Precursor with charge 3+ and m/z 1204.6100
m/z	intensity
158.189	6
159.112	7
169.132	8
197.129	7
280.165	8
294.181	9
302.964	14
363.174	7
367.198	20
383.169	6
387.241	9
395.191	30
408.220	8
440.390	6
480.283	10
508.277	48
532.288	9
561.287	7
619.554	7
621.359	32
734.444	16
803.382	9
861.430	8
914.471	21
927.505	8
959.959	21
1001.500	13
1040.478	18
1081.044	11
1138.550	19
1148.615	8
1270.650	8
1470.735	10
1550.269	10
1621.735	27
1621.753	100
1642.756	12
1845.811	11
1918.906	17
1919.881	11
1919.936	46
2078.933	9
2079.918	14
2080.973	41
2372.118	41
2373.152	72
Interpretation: [Gln->pyro-Glu]-QPSVILLDDLDFIAGLPTVPEQEHSPEAVQSQR (0.90)
Mods: cyclisation to pyroglutamate on the N-terminus; Formula: C160H251N41O54; Intensity explained: 41%; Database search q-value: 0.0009; Neutral mass: 3610.808 Da
Labelled peaks: 367.198 a(4), 395.191 b(4), 480.283 a(5), 508.277 b(5), 621.359 b(6), 734.444 b(7), 914.471 y(8), 959.959 y(17)^2, 1001.500 y(9), 1138.550 y(10), 1621.753 y(14), 1918.906 y(17)

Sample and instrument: Material from Cricetulus griseus was analysed. Experimental condition: strain: CHO cells; material: cells; extract: membrane fraction. Digestion enzyme: trypsin. Spectrometer: Q Exactive HF. The peak lists were processed by MaxQuant, which moves fragments of known charge to their 1+ m/z.